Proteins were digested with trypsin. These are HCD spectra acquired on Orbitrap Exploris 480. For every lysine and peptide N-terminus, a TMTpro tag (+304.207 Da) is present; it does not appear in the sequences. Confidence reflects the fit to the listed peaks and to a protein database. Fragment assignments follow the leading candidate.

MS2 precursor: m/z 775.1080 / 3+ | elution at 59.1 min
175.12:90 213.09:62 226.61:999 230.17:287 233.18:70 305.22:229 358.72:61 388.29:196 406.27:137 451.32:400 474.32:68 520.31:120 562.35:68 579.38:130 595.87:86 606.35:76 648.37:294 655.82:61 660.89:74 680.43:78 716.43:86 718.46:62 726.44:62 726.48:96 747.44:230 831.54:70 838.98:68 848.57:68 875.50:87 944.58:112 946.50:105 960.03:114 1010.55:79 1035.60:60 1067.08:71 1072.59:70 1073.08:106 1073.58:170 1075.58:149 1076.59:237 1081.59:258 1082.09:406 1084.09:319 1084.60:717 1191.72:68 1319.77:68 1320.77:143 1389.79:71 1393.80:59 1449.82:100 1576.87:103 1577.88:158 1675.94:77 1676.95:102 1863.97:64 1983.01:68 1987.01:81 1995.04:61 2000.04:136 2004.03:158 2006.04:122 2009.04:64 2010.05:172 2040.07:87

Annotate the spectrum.
y1 451.32
y2 579.38
y4 848.57
y5^2+ 474.32
y7^2+ 595.87
y8 1319.77
y10 1576.87
y11 1675.94
b1 406.27
b2 520.31
b3 648.37
b4 747.44
b5 875.50
y2-NH3 562.35
y3-NH3 718.46
y4-NH3 831.54
cleaved tag 305.22
y10 iso1 1577.88
y11 iso1 1676.95

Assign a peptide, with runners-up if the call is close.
{"TNQVQEENEVLRQK": "almost certain, 99%"}

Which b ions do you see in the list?
b1, b2, b3, b4 and b5.

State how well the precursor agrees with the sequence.
Theoretical m/z = 775.1002, thus error = +10.0 ppm.

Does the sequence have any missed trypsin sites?
1; cleavage was missed after R12.